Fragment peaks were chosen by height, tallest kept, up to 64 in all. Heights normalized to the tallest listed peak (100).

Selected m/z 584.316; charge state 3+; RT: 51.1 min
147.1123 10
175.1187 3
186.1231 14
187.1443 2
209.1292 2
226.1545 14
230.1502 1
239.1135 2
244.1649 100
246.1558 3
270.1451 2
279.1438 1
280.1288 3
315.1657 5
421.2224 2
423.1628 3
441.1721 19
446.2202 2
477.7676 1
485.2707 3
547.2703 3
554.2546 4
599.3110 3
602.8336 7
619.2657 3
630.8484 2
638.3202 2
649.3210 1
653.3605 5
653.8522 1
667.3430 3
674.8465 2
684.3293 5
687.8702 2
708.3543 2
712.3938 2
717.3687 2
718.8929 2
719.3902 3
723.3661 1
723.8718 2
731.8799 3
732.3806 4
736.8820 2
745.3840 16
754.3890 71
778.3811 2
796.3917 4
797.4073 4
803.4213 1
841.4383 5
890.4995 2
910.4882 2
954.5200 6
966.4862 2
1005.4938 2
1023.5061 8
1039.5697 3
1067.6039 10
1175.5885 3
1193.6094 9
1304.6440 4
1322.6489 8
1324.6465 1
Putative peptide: K(+57.02)EGLGGLELLHTSDPK
Confidence: low, 45%
Could also be: (+57.02)-KEGLGGLELLHTSDPK (low, 40%)
These differ only in where the modification sits.
Precursor neutral mass: 1749.926 Da
Annotation, assuming the first: {"y1": 147.1123, "y2": 244.1649, "y4": 446.2202, "y5": 547.2703, "y6": 684.3293, "y7": 797.4073, "y8": 910.4882, "y14^2+": 718.8929, "b2": 315.1657, "b4": 485.2707, "b6": 599.3110, "b7": 712.3938, "b8": 841.4383, "b8^2+": 421.2224, "b9": 954.5200, "b9^2+": 477.7676, "b10": 1067.6039, "b11^2+": 602.8336, "b12^2+": 653.3605, "b14^2+": 754.3890, "y2-H2O": 226.1545, "b13-H2O^2+": 687.8702, "b14-H2O^2+": 745.3840, "internal HT": 239.1135, "internal HTSD": 441.1721, "y14^2+ isotope": 719.3902}

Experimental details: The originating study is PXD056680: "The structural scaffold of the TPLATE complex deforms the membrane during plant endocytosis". The sample was obtained from Arabidopsis thaliana. The study determines the structure and flexibility of the plant TPLATE endocytic complex by integrative structural approaches including crosslinking mass spectrometry. Peptides were generated by digestion with trypsin.